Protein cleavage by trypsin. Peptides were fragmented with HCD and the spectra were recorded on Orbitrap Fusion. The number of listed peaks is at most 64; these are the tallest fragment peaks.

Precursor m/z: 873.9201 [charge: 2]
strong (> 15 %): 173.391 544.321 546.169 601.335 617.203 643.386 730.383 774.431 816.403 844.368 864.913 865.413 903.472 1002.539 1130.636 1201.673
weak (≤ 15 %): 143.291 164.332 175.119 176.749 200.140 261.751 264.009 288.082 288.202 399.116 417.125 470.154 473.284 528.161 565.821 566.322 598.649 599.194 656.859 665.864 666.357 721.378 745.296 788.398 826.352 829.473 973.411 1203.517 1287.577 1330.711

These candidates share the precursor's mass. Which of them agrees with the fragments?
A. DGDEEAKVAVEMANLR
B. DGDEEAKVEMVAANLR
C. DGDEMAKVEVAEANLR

DGDEEAKVEMVAANLR, option B.

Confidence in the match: 0.99
Fragment ions:
mz,ion
175.119,y1+
200.140,int AK
288.082,b3+
288.202,y2+
399.116,b4-H2O+
417.125,b4+
473.284,y4+
528.161,b5-H2O+
544.321,y5+
546.169,b5+
565.821,y10++
566.322,y10++ M+1
599.194,b6-H2O+
601.335,y11++
617.203,b6+
643.386,y6+
656.859,y12-H2O++
665.864,y12++
721.378,y13-H2O++
730.383,y13++
745.296,b7+
774.431,y7+
816.403,y15++
826.352,b8-H2O+
844.368,b8+
864.913,p-H2O++
865.413,p-NH3++
903.472,y8+
973.411,b9+
1002.539,y9+
1130.636,y10+
1201.673,y11+
1203.517,b11+
1330.711,y12+